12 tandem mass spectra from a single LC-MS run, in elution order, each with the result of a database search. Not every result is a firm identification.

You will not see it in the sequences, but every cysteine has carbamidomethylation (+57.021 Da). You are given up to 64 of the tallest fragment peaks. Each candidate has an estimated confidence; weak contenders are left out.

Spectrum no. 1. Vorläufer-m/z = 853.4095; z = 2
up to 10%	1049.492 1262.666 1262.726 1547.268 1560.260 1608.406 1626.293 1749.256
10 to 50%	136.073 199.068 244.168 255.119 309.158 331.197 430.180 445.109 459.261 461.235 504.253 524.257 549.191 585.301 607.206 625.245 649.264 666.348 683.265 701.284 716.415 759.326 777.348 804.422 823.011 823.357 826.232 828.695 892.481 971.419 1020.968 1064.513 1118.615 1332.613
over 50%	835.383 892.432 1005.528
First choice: YLS[Phospho]GSIIPESTFSPK
Certainty: 0.90
Molecular formula: C75H117N16O27P
Calculated monoisotopic mass: 1704.8012 Da
Mass error: +1.9 ppm
Ion assignments:
136.073: immonium Y
244.168: y2
331.197: y3
461.235: y4-NH3
666.348: y6
701.284: b6
804.422: parent-H3PO4²⁺
892.432: y8
1005.528: y9
1118.615: y10
1262.666: y12

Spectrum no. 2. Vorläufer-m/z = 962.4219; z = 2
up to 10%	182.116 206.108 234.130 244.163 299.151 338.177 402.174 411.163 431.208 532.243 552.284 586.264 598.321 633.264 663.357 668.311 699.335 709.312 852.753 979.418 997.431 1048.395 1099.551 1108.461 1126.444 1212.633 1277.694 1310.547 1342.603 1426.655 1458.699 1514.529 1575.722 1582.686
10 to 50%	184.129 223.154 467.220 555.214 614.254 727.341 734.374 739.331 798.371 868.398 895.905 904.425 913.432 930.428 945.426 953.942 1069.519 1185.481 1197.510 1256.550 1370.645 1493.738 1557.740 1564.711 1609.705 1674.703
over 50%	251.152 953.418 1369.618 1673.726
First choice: LHSEM[Oxidation]IAEEEAIGSS[Phospho]PK
Certainty: 0.95
Molecular formula: C77H127N20O33PS
Calculated monoisotopic mass: 1922.8333 Da
Mass error: -2.1 ppm
Ion assignments:
223.154: a2
244.163: y2
251.152: b2
338.177: b3
411.163: y3
467.220: b4
555.214: y5
586.264: a5
614.254: b5
668.311: y6
727.341: b6
739.331: y7
798.371: b7
868.398: y8
913.432: parent-H3PO4²⁺
953.418: parent-H2O²⁺
979.418: y9-H2O
997.431: y9
1108.461: y10-H2O
1126.444: y10
1197.510: y11
1212.633: y12-H3PO4
1256.550: b11
1369.618: b12
1426.655: b13
1575.722: y15-H3PO4
1582.686: b15-H3PO4
1673.726: y15

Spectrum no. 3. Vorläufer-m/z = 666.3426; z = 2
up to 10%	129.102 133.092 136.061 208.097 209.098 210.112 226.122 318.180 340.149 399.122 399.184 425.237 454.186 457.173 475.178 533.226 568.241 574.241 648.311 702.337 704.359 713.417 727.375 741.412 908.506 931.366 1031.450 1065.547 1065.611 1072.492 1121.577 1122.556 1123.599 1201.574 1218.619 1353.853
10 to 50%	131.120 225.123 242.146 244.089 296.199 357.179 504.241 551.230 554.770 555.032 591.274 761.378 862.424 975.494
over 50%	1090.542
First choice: IQDLTGLSGEGNK
Certainty: 0.99
Molecular formula: C55H94N16O22
Calculated monoisotopic mass: 1330.6729 Da
Mass error: -1.7 ppm
Ion assignments:
129.102: y1-H2O
225.123: b2-NH3
242.146: b2
318.180: y3
340.149: b3-NH3
357.179: b3
504.241: y5
574.241: y6-NH3
591.274: y6
704.359: y7
713.417: a7
741.412: b7
761.378: y8
862.424: y9
975.494: y10
1090.542: y11
1201.574: y12-NH3
1218.619: y12

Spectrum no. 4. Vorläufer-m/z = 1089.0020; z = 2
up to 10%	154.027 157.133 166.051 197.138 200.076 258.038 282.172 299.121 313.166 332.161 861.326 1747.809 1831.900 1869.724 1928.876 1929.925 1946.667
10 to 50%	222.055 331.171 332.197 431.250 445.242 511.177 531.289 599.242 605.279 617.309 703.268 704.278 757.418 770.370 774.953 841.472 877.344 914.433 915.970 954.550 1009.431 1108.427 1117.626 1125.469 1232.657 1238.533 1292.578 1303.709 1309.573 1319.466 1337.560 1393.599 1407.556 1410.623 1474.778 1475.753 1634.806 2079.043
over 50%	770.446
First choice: T[Phospho]FTICGNADYLAPEIVQGK
Certainty: 0.70
Other contenders: TFT[Phospho]ICGNADYLAPEIVQGK, 0.25
Ion assignments, taking the likeliest candidate:
154.027: a1
332.161: b3-H3PO4
332.197: y3
445.242: b4-H3PO4
605.279: b5-H3PO4
703.268: b5
770.446: y7
841.472: y8
915.970: y17-H2O²⁺
954.550: y9
1117.626: y10
1125.469: b10-H3PO4
1232.657: y11
1238.533: b11-H3PO4
1303.709: y12
1309.573: b12-H3PO4
1407.556: b12
1474.778: y14
1634.806: y15
1747.809: b16-H3PO4
1831.900: y17-NH3

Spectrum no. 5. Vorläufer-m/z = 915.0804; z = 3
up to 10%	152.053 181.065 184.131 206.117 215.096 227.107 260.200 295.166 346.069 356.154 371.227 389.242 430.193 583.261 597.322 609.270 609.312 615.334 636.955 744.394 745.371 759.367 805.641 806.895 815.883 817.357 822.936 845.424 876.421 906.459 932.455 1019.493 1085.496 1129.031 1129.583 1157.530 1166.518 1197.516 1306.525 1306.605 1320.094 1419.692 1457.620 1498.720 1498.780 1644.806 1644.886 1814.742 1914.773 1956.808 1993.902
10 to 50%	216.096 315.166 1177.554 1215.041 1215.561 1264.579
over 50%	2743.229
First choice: SQVDGSTEQS[Phospho]PKLESASSTEPEELK
Certainty: 0.85
Other contenders: SQVDGST[Phospho]EQSPKLESASSTEPEELK, 0.10
Molecular formula: C109H180N29O51P
Calculated monoisotopic mass: 2742.2121 Da
Mass error: +2.7 ppm
Ion assignments, taking the likeliest candidate:
216.096: b2
260.200: y2
315.166: b3
371.227: y3-H2O
389.242: y3
430.193: b4
597.322: y5-H2O
615.334: y5
822.936: y15²⁺
845.424: y7
932.455: y8
1019.493: y9
1085.496: y19²⁺
1129.031: y20²⁺
1157.530: y21²⁺
1177.554: y11
1215.041: y22²⁺
1215.561: y23-H3PO4²⁺
1264.579: y23²⁺
1306.525: b12-H2O
1306.605: y12
1320.094: y24-NH3²⁺
1419.692: y13
1644.806: y15
2743.229: parent

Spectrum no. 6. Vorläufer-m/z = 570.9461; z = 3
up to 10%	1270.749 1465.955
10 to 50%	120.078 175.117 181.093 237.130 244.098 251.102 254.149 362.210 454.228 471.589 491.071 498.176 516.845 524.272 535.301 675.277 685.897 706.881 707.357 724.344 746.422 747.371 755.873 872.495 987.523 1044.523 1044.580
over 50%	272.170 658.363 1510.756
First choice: AEPPTLDTPRPPS[Phospho]PR
Certainty: 0.90
Molecular formula: C71H116N21O26P
Calculated monoisotopic mass: 1709.8138 Da
Mass error: +1.6 ppm
Ion assignments:
175.117: y1
272.170: y2
524.272: internal-PPTLD
535.301: y5-H3PO4
658.363: y12-H3PO4²⁺
706.881: y13-H3PO4²⁺
707.357: y12²⁺
724.344: b7
747.371: y13-NH3²⁺
755.873: y13²⁺
1510.756: y13

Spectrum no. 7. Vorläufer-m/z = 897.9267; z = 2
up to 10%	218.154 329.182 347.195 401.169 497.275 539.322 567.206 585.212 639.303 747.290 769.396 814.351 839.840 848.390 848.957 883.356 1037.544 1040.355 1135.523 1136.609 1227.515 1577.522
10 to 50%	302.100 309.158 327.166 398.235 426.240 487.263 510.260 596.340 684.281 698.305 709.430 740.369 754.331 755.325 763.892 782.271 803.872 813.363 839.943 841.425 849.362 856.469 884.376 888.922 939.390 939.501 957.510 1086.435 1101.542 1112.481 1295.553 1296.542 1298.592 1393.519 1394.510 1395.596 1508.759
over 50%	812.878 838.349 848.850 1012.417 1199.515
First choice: VAPTQVLM[Oxidation]TPSS[Phospho]PQSR
Certainty: 0.85
Other contenders: VAPTQVLM[Oxidation]TPS[Phospho]SPQSR, 0.10
Molecular formula: C72H124N21O28PS
Calculated monoisotopic mass: 1793.8383 Da
Mass error: +0.3 ppm
Ion assignments, taking the likeliest candidate:
309.158: internal-PTQ-H2O
327.166: internal-PTQ
329.182: internal-TQV
426.240: internal-PTQV
487.263: y4
497.275: b5
539.322: internal-PTQVL
596.340: b6
709.430: b7
740.369: y7-H3PO4
763.892: y14-H3PO4²⁺
803.872: y14-H2O²⁺
812.878: y14²⁺
838.349: y7
841.425: y8-H3PO4
848.390: y15²⁺
856.469: b8
888.922: parent-H2O²⁺
939.390: y8
939.501: b9-H2O
957.510: b9
1037.544: b10-NH3
1086.435: y9
1101.542: y10-H3PO4
1135.523: y10-CH4SO
1199.515: y10
1298.592: y11

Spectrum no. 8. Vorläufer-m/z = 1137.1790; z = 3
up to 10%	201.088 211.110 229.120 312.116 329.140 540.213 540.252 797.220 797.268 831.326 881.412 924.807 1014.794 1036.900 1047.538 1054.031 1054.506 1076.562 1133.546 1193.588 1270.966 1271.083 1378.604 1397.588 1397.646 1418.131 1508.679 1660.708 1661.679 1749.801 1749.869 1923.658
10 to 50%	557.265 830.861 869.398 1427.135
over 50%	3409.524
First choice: VEAEQPSQPAQSQQQLPEGY[Phospho]SPIHSSEYSK
Certainty: 0.20
Other contenders: VEAEQPSQPAQSQQQLPEGYSPIHSSEY[Phospho]SK, 0.10; VEAEQPSQPAQSQQQLPEGYS[Phospho]PIHSSEYSK, 0.10; VEAEQPSQPAQSQQQLPEGYSPIHSSEYS[Phospho]K, 0.05
Ion assignments, taking the likeliest candidate:
211.110: b2-H2O
229.120: b2
557.265: b5
830.861: y14²⁺
869.398: b8
1047.538: y9
1271.083: y22²⁺
1378.604: y24²⁺
1418.131: y25-H2O²⁺
1427.135: y25²⁺
1508.679: b14
1660.708: y14
1749.869: b16

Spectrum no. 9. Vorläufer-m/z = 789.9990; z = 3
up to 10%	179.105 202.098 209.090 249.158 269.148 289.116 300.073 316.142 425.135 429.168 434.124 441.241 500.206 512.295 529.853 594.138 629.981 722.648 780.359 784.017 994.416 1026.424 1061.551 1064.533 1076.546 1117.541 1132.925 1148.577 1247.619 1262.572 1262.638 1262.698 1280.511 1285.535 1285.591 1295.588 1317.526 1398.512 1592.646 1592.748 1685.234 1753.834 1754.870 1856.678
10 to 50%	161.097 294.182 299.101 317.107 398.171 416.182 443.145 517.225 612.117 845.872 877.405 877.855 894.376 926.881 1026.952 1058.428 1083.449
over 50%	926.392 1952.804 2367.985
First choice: DSNVTPDDDVSGM[Oxidation]RS[Phospho]PSAFFK
Certainty: 0.50
Other contenders: DSNVTPDDDVSGM[Oxidation]RSPS[Phospho]AFFK, 0.35; DSNVTPDDDVS[Phospho]GM[Oxidation]RSPSAFFK, 0.05
Ion assignments, taking the likeliest candidate:
289.116: a3
294.182: y2
299.101: b3-H2O
317.107: b3
398.171: b4-H2O
416.182: b4
441.241: y3
500.206: b5-NH3
512.295: y4
517.225: b5
722.648: y19³⁺
877.405: y16-H3PO4²⁺
877.855: y15²⁺
926.392: y16²⁺
1026.424: y18²⁺
1058.428: b10
1083.449: y19²⁺
1856.678: b17
1952.804: y17
2367.985: parent

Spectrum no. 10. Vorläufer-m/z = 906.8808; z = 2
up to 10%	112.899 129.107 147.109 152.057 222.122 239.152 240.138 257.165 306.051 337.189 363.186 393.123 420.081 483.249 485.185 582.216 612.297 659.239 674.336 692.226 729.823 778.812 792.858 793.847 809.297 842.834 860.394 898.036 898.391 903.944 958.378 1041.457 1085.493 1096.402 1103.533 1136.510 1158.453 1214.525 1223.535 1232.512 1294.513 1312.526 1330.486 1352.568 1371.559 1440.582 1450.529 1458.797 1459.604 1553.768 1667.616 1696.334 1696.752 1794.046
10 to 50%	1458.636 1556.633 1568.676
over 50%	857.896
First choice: KQPEEENGELS[Phospho]ESEK
Certainty: 0.95
Molecular formula: C70H114N19O35P
Calculated monoisotopic mass: 1811.7462 Da
Mass error: +0.4 ppm
Ion assignments:
239.152: b2-H2O
240.138: b2-NH3
257.165: b2
337.189: b3-NH3
363.186: y3
483.249: b4
485.185: internal-PEEE
612.297: b5
659.239: y5
674.336: y6-H3PO4
729.823: y13-H3PO4²⁺
778.812: y13²⁺
793.847: y14-H3PO4²⁺
842.834: y14²⁺
857.896: parent-H3PO4²⁺
860.394: y8-H3PO4
958.378: y8
1041.457: b9
1136.510: b10-H2O
1223.535: b11-H3PO4
1232.512: y11-H3PO4
1330.486: y11
1458.636: y13-H3PO4
1568.676: b14-H3PO4
1667.616: y14-NH3

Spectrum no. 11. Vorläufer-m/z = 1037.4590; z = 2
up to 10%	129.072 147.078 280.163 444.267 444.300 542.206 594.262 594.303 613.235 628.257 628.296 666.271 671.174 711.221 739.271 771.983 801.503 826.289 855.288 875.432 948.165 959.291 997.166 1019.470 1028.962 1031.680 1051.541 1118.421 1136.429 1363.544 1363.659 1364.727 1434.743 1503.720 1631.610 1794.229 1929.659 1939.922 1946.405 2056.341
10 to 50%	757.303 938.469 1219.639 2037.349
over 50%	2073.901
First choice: DDES[Phospho]LAGSPALPSYM[Oxidation]VPTK
Certainty: 0.90
Molecular formula: C86H137N20O35PS
Calculated monoisotopic mass: 2072.9014 Da
Mass error: +1.0 ppm
Ion assignments:
542.206: b5-H3PO4
594.262: internal-PSYM[Oxidation]V
613.235: b6-H3PO4
711.221: b6
757.303: b8-H3PO4
855.288: b8
938.469: y8
1028.962: parent-NH3²⁺
1051.541: y9
1118.421: b11-H2O
1136.429: b11
1219.639: y11
1434.743: y14
2073.901: parent

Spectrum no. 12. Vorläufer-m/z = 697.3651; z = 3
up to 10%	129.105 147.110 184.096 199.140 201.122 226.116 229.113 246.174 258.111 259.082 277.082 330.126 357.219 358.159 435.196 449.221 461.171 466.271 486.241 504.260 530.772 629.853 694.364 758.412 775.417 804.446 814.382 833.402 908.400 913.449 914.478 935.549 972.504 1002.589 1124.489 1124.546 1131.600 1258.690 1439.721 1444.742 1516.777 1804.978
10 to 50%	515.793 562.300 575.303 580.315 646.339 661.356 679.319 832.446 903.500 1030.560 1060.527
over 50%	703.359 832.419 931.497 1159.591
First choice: RYEIVNGVVEVEGAAEEVK
Certainty: 0.99
Molecular formula: C91H148N24O32
Calculated monoisotopic mass: 2089.0691 Da
Mass error: +2.1 ppm
Ion assignments:
147.110: y1
330.126: internal-AEE
357.219: y3-H2O
358.159: internal-EVE
449.221: b3
504.260: y4
515.793: b9²⁺
562.300: b4
575.303: y5
580.315: b10²⁺
629.853: b11²⁺
646.339: y6
661.356: b5
694.364: b12²⁺
703.359: y7
775.417: b6
814.382: y8-H2O
832.419: b7
903.500: a8
913.449: y9-H2O
914.478: b8-NH3
931.497: b8
972.504: b18²⁺
1030.560: b9
1060.527: y10
1159.591: b10
1258.690: b11
1444.742: b13

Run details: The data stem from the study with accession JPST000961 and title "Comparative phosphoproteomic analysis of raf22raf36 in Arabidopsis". Source species: Arabidopsis thaliana. The digestion used trypsin. Instrument for these spectra: TripleTOF 5600.